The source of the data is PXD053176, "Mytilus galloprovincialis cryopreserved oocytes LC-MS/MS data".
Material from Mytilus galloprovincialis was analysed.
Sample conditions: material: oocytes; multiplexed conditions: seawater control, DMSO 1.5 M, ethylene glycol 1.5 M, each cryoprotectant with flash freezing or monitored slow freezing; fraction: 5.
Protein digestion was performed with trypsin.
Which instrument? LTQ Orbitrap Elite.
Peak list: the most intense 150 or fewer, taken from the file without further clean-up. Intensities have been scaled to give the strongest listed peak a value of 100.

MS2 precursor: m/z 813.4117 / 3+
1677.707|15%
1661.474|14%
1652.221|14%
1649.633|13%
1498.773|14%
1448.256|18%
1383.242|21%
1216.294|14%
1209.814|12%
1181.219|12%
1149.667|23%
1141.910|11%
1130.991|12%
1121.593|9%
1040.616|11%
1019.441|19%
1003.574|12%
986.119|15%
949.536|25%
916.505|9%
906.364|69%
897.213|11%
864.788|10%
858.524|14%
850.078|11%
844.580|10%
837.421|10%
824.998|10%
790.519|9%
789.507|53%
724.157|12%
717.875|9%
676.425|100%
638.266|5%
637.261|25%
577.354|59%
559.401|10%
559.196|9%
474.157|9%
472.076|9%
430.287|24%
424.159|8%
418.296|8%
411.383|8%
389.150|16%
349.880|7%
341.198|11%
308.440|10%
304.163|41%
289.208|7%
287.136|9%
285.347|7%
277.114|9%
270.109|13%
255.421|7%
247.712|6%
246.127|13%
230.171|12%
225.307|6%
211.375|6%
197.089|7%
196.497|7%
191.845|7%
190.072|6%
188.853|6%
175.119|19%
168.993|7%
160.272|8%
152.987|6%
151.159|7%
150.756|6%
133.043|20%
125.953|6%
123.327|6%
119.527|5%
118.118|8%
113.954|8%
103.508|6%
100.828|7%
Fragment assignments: y1 +R 175.119 | y2 +E 304.163 | y5 +MSD 637.261 | y8 +PGD 906.364 | y9 +L 1019.441 | b2 +(tmt)-SI 430.287 | b3 +F 577.354 | b4 +V 676.425 | b5 +L 789.507 | b6 +C(cam) 949.536 | y2-NH3 287.136 | a1 289.208 | internal PGD 270.109 | internal C(cam)LD 389.150 | C(cam) immonium 133.043 | whole tag 230.171 | y5 iso1 638.266
Ranked matches:
1. (tmt)-SIFVLC(cam)LDELLPGDMSDER (moderate)
2. (tmt)-SIFVLC(cam)LDEILPGDMSDER (very weak)
Leucine and isoleucine cannot be told apart here.
Neutral mass: 2437.213 Da